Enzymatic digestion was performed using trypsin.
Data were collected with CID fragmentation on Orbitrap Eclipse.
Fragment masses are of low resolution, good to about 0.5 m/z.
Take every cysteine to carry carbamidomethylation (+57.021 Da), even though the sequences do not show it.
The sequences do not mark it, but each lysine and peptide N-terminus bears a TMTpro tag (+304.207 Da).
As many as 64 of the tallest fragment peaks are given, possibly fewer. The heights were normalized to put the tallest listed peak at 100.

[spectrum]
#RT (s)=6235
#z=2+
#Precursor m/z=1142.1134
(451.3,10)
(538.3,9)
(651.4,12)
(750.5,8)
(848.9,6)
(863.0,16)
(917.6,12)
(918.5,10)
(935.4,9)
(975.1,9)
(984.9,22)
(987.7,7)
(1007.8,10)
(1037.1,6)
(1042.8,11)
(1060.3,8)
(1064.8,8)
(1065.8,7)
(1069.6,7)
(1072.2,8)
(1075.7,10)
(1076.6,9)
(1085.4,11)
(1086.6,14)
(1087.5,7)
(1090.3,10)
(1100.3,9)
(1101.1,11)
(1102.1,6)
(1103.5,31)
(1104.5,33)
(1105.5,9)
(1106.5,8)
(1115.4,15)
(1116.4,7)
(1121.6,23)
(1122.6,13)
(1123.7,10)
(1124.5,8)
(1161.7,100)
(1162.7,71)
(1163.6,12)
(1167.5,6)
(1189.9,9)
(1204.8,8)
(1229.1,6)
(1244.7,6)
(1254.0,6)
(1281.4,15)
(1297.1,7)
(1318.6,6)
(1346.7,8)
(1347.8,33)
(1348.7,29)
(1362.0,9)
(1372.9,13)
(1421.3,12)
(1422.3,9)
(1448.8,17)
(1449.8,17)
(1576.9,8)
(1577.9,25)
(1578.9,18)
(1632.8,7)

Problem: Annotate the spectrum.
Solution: y1 +K = 451.3 | y3 +AE = 651.4 | y4 +V = 750.5 | y6 +RT = 1007.8 | y9 +EPD = 1348.7 | y10 +T = 1449.8 | y11 +Q = 1577.9 | b5 = 935.4 | b7 +EP = 1161.7 | b11 = 1632.8 | b7 iso1 = 1162.7 | y11 iso1 = 1578.9

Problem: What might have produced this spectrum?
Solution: HTYQTEPDRTVAEK (confidence 99%)

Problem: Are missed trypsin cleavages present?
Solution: 1 skipped, after R9.

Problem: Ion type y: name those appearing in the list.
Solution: y1, y3, y4, y6, y9, y10 and y11.